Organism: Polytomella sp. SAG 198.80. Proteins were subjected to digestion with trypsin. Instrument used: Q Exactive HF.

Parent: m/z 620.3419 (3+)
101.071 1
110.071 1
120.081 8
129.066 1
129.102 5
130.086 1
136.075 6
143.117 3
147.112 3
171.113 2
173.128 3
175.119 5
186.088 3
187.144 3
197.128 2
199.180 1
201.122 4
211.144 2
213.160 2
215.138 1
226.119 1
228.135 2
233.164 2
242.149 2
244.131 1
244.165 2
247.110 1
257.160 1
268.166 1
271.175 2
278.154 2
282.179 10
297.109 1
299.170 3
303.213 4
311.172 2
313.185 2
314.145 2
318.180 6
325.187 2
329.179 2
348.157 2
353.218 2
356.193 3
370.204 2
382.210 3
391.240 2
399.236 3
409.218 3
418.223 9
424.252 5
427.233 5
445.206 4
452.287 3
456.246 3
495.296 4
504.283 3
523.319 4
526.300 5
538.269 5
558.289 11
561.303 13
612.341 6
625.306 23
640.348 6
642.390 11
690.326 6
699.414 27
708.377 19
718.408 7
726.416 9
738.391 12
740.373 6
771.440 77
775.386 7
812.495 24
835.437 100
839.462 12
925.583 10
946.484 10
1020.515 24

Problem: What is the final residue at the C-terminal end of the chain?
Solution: K, lysine.

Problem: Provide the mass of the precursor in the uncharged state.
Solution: Computed: 1858.004 Da. Method: (m/z − 1.00728) × 3.

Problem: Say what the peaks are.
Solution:
y1 +K: 147.112
y2 +M: 278.154
y3 +L: 391.240
y4 +M(+15.99): 538.269
y5 +S: 625.306
y6 +L: 738.391
y7 +P: 835.437
y7²⁺: 418.223
y9 +GQ: 1020.515
b2 +VT: 201.122
b9: 726.416
y1-H2O: 129.102
y1-NH3: 130.086
y5-CH4SO: 561.303
y7-CH4SO: 771.440
y7-H2O²⁺: 409.218
y8-NH3: 946.484
b3-H2O: 282.179
b5-H2O: 452.287
b6-H2O: 523.319
a2: 173.128
internal-AGG: 186.088
internal-GGI: 228.135
internal-LGA: 242.149
internal-IGQ: 299.170
internal-LGAA: 313.185
internal-LSM(+15.99): 348.157
internal-GIGQ: 356.193
Imm-Q: 101.071

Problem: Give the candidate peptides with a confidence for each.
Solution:
  VTVLGAAGGIGQPLSM(+15.99)LMK, probability 95%